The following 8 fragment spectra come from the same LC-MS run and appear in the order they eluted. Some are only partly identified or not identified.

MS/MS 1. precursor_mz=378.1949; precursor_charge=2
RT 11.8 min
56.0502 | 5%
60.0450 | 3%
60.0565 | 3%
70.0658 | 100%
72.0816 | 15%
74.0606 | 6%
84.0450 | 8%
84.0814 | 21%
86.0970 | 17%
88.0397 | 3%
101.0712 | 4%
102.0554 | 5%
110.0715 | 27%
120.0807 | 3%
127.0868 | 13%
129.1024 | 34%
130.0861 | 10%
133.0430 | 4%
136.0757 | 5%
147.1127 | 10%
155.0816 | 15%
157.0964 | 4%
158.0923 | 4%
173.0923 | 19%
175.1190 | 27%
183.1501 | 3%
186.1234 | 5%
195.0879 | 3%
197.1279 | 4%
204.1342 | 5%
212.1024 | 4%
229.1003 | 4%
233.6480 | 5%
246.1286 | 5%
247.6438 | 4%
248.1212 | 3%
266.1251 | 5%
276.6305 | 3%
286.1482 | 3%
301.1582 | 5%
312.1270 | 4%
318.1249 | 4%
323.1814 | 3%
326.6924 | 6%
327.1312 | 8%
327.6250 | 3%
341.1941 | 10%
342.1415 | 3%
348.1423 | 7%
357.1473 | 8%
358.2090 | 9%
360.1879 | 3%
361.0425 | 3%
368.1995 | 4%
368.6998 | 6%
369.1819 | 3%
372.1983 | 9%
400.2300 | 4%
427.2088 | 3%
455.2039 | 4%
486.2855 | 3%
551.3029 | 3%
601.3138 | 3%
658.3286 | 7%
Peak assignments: 70.0658: Imm-P | 129.1024: y1-H2O | 110.0715: Imm-H | 84.0814: Imm-K-NH3 | 155.0816: b2 | 127.0868: a2 | 341.1941: y3 | 147.1127: y1 | 130.0861: y1-NH3 | 658.3286: y6 | 204.1342: y2 | 186.1234: y2-H2O | 136.0757: Imm-Y | 301.1582: y5(2+) | 455.2039: internal GPYH | 276.6305: b5(2+) | 323.1814: y3-H2O | 601.3138: y5
Suggested sequence: PGPYHGK - 95%

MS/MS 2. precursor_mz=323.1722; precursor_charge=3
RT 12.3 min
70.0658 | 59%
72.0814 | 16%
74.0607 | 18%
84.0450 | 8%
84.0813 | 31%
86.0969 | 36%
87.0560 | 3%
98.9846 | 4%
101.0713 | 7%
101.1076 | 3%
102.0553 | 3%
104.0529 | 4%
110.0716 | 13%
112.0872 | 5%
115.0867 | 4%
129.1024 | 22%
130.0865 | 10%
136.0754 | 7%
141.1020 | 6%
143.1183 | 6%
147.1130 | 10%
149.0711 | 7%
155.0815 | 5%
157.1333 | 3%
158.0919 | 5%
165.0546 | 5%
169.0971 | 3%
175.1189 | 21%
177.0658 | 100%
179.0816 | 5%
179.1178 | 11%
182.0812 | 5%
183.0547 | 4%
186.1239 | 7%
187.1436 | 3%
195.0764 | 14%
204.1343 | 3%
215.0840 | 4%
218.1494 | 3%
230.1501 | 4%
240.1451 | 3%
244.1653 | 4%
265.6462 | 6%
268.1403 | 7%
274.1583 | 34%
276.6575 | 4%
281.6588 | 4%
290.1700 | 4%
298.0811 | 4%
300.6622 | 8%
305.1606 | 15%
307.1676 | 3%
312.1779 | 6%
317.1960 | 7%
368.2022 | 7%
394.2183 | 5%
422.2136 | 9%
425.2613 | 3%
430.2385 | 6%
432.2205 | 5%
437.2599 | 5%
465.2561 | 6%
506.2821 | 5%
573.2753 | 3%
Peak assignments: 70.0658: Imm-P | 175.1189: y1 | 422.2136: b4-NH3 | 84.0450: Imm-Q-NH3 | 101.0713: a1 | 268.1403: b2-NH3 | 317.1960: y3 | 432.2205: y4 | 158.0919: y1-NH3 | 112.0872: Imm-R-NH3
Suggested sequence: QRPGPDAAR - 45%

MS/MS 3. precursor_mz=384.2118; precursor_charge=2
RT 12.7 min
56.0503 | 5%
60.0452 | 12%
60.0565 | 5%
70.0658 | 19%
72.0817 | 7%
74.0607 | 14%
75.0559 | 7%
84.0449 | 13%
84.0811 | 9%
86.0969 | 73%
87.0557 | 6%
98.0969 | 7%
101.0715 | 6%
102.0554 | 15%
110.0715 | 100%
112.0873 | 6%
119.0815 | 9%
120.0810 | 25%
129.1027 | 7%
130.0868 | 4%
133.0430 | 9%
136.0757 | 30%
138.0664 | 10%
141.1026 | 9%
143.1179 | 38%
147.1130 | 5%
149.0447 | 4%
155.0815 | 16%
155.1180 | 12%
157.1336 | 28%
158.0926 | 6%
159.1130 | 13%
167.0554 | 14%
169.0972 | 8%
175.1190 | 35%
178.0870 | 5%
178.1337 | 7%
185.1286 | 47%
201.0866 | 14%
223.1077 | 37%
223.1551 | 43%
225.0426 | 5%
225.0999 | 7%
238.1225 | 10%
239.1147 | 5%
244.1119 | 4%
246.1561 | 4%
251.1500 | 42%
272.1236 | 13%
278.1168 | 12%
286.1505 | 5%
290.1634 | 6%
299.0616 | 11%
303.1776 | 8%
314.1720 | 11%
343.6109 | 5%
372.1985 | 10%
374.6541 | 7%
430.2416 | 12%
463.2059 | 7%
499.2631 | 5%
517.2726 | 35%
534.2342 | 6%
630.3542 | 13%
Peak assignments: 110.0715: Imm-H | 86.0969: Imm-L/I | 223.1551: a2 | 251.1500: b2 | 517.2726: y5 | 175.1190: y1 | 102.0554: Imm-E | 84.0449: Imm-E-H2O | 630.3542: y6 | 72.0817: Imm-V | 158.0926: y1-NH3 | 112.0873: Imm-R-NH3 | 499.2631: y5-H2O | 286.1505: y2-H2O
Suggested sequence: HLVGGER - 25%; or HLGSTPR - 25%; or HLSPASR - 10%
The fragments do not clearly separate these candidates.

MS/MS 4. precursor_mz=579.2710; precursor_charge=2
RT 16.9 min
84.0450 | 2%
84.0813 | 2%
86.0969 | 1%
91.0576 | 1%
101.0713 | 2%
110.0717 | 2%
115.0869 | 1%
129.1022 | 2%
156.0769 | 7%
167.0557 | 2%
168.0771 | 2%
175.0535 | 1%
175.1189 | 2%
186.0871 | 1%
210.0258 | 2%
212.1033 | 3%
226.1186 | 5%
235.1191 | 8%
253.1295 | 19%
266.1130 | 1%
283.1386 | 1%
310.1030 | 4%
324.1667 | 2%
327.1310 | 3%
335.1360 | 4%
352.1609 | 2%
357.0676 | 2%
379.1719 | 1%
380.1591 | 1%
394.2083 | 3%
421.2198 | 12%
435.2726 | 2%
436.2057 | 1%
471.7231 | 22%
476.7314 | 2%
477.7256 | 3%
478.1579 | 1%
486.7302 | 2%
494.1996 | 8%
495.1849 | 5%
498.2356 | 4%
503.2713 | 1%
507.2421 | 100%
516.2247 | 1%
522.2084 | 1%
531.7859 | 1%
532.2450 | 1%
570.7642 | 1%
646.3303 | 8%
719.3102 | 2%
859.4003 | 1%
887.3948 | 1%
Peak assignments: 253.1295: y2 | 421.2198: y4 | 646.3303: y6 | 235.1191: y2-H2O | 494.1996: b5-H2O | 156.0769: y1 | 495.1849: b5-NH3 | 394.2083: internal PQPA | 327.1310: internal PND | 477.7256: y9-H2O(2+) | 101.0713: a1 | 84.0450: Imm-Q-NH3 | 324.1667: y3 | 110.0717: Imm-H | 719.3102: b7-H2O | 486.7302: y9(2+) | 168.0771: b2-H2O | 380.1591: b4-NH3 | 186.0871: b2 | 887.3948: b9-H2O | 283.1386: b3 | 266.1130: b3-NH3 | 379.1719: b4-H2O
Suggested sequence: QGPNDPQPAPH - 99%

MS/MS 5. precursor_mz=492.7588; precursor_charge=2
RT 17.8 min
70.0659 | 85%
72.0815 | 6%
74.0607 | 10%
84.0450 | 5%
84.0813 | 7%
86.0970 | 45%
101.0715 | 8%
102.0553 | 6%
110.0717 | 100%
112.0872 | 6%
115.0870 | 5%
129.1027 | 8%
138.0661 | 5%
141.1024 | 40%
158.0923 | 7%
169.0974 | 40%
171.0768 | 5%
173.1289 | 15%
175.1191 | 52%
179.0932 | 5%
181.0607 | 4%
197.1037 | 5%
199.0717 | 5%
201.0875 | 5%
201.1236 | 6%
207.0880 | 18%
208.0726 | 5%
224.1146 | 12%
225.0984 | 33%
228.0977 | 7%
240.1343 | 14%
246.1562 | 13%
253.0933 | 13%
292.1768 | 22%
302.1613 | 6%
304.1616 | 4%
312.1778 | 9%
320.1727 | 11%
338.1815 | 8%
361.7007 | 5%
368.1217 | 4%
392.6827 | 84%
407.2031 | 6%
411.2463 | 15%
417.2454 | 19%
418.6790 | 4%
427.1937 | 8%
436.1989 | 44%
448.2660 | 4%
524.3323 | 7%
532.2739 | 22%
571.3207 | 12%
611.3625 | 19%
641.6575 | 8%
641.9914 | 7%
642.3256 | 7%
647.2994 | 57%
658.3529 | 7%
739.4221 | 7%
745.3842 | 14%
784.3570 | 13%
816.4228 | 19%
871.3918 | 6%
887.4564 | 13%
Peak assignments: 70.0659: Imm-P | 175.1191: y1 | 141.1024: a2 | 169.0974: b2 | 816.4228: y8 | 745.3842: y7 | 240.1343: b3 | 887.4564: y9 | 246.1562: y2 | 571.3207: y5 | 658.3529: y6 | 158.0923: y1-NH3 | 112.0872: Imm-R-NH3 | 102.0553: Imm-E | 72.0815: Imm-V | 84.0450: Imm-E-H2O
Suggested sequence: PAASSPVEAR - 99%

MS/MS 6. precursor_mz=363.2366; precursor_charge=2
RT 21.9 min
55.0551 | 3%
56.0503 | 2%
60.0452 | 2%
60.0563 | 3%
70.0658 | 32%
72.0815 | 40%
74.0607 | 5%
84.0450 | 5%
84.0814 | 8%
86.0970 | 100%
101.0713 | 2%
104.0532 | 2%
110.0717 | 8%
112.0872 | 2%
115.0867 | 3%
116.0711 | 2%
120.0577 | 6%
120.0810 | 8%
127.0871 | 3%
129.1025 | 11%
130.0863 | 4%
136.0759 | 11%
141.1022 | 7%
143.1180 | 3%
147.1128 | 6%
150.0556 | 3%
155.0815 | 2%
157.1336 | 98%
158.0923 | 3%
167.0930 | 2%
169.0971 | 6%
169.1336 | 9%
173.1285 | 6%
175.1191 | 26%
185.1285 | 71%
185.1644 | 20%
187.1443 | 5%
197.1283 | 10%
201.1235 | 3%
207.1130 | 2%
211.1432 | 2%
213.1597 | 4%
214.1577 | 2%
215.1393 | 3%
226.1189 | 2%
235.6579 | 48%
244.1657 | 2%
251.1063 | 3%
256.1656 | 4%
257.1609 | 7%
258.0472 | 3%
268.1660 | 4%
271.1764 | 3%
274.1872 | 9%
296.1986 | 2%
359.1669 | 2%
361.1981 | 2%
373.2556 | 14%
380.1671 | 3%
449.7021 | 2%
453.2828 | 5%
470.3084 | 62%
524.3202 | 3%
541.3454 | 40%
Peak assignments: 86.0970: Imm-L/I | 157.1336: a2 | 185.1285: b2 | 470.3084: y4 | 235.6579: y4(2+) | 541.3454: y5 | 72.0815: Imm-V | 70.0658: Imm-P | 175.1191: y1 | 373.2556: y3 | 197.1283: internal PV | 274.1872: y2 | 169.1336: internal PV-CO | 141.1022: internal AP-CO | 257.1609: y2-NH3 | 169.0971: internal AP | 453.2828: y4-NH3 | 256.1656: b3 | 268.1660: internal APV | 271.1764: y5(2+) | 158.0923: y1-NH3 | 524.3202: y5-NH3 | 296.1986: internal PVV | 112.0872: Imm-R-NH3
Suggested sequence: ALAPVVR - 98%

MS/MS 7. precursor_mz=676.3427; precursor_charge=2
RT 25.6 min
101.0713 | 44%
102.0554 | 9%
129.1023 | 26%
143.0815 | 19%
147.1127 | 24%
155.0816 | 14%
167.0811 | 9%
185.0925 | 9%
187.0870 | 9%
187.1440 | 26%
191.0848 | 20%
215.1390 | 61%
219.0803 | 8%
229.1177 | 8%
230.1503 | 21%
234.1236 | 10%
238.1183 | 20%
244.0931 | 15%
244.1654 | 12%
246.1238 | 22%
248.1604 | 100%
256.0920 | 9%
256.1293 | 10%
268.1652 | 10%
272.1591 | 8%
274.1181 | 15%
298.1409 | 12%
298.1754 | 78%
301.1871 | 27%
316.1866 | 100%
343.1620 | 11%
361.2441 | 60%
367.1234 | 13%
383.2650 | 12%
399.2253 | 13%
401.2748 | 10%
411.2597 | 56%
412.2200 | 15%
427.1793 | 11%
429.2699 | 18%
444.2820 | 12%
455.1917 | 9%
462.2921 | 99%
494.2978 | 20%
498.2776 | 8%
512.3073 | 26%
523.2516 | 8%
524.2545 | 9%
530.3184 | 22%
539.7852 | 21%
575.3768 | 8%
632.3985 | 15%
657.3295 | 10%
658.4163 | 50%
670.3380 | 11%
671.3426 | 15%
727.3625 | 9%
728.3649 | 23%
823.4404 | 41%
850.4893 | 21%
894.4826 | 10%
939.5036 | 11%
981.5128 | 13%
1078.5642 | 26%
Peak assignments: 823.4404: y7 | 1078.5642: y10 | 246.1238: a2 | 539.7852: y10(2+) | 274.1181: b2 | 412.2200: y7(2+) | 981.5128: y9 | 894.4826: y8 | 102.0554: Imm-E | 498.2776: y4
Suggested sequence: SWPSAPEVSHVR - 80%

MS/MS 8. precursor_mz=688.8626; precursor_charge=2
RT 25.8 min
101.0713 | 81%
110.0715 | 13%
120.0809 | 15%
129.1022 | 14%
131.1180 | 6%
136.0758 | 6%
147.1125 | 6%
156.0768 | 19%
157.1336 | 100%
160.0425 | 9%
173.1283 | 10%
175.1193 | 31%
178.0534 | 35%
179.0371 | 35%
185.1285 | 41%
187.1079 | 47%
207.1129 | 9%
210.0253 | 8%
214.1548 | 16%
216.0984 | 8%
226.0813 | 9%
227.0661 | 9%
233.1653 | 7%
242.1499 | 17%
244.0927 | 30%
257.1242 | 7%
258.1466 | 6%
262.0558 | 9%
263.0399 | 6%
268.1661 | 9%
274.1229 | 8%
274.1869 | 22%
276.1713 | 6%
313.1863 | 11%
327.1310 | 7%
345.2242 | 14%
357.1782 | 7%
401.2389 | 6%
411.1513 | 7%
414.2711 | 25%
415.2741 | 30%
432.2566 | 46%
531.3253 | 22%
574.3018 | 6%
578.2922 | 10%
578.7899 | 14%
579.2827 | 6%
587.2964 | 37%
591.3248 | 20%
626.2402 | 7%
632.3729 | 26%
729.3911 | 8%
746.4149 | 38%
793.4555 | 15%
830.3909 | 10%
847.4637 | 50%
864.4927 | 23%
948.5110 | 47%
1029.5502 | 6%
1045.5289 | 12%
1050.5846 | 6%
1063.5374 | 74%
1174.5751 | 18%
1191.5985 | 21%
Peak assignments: 157.1336: a2 | 101.0713: Imm-Q | 1063.5374: y10 | 847.4637: y8 | 948.5110: y9 | 187.1079: internal VS | 432.2566: y4 | 185.1285: b2 | 746.4149: y7 | 587.2964: y11-H2O(2+) | 175.1193: y1 | 244.0927: internal QD | 632.3729: y6 | 531.3253: y5 | 1191.5985: y11 | 1174.5751: y11-NH3 | 242.1499: internal LQ | 214.1548: internal LQ-CO | 345.2242: y3 | 1045.5289: y10-H2O | 313.1863: b3 | 729.3911: y7-NH3 | 216.0984: internal TN | 357.1782: internal LQD | 258.1466: internal SGL
Suggested sequence: ALQDTTNTVSGLR as its M+1 isotope - 99%

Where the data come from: The peptides come from proteins digested with trypsin. The measurements used Q Exactive as the mass spectrometer and HCD for fragmentation.